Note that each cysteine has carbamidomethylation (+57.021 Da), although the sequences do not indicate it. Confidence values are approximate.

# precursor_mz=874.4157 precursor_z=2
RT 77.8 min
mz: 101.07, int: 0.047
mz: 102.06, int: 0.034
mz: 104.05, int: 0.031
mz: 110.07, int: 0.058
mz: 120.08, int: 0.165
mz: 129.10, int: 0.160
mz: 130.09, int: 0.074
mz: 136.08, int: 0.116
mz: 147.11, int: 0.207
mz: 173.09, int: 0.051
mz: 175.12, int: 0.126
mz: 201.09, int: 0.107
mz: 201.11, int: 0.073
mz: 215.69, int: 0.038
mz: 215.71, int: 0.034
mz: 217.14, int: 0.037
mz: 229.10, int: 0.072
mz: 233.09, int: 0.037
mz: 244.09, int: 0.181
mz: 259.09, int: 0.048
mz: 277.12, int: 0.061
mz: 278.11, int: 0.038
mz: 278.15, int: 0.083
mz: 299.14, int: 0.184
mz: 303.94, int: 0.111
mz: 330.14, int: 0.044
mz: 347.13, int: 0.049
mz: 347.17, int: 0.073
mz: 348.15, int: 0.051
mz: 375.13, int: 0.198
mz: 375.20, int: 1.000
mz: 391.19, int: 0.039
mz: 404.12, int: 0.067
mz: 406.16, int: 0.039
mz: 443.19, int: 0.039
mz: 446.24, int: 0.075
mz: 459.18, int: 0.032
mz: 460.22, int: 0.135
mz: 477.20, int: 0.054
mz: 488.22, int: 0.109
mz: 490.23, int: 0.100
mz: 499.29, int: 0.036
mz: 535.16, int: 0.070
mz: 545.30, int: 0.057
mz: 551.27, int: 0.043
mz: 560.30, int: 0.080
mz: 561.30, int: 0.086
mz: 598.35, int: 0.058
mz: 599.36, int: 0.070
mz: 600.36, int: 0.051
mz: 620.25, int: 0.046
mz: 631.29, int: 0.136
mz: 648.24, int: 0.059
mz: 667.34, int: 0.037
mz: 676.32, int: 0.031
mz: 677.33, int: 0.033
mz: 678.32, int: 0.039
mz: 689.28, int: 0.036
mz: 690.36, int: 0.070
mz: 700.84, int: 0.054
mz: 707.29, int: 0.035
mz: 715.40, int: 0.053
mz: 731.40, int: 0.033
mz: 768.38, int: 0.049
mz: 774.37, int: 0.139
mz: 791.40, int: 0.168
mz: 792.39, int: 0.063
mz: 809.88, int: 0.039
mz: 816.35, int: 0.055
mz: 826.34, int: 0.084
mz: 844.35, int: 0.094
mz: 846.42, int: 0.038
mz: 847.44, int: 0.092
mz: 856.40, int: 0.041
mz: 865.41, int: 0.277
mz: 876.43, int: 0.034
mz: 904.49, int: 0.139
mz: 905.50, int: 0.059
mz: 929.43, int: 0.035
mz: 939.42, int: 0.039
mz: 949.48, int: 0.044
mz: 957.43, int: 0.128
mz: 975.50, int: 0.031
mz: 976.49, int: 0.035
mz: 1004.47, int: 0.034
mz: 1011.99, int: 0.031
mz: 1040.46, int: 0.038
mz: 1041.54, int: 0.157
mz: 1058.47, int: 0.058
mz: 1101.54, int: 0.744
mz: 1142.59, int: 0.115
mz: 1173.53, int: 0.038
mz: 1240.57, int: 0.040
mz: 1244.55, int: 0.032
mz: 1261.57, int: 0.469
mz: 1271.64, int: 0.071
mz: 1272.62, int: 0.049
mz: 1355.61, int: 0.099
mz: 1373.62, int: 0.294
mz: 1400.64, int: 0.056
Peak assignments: y1 +K (147.11), y2 +M (278.15), y3 +P (375.20), y4 +D (490.23), y6 +SL (690.36), y7 +T (791.40), y8 +L (904.49), y9 +H (1041.54), y10 +T (1142.59), y11 +E (1271.64), y12++ +E (700.84), y13++ +F (774.37), y14++ +A (809.88), b2 +EA (201.09), b3 +F (348.15), b4 +E (477.20), b6 +ET (707.29), b7 +H (844.35), b8 +L (957.43), b9 +T (1058.47), b12 +SLD (1373.62), y1-H2O (129.10), y1-NH3 (130.09), b3-H2O (330.14), b6-H2O (689.28), b7-H2O (826.34), b8-H2O (939.42), b9-H2O (1040.46), b11-H2O (1240.57), b12-H2O (1355.61), a1 (102.06), a2 (173.09), a7 (816.35), a8 (929.43), prec-H2O++ (865.41), int PM-CO (201.11), int PM (229.10), int EE (259.09), int FE (277.12), immonium M (104.05), immonium H (110.07), immonium F (120.08)
Best hit: EAFEETHLTSLDPMK, 0.99
Monoisotopic mass: 1746.8135 Da
Precursor mass error: +1.9 ppm
Intensity explained: 50%
Protein's organism: Mus musculus
Observed mass: 1746.817 Da
Order taken from the database: S10-L11

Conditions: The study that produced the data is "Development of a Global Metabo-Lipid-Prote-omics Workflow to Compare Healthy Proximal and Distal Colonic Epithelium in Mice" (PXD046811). Species: Mus musculus. Sample details: genotype: wild type; health: healthy. Proteins were cut into peptides with trypsin. MS/MS on Q Exactive HF-X, fragmentation by HCD.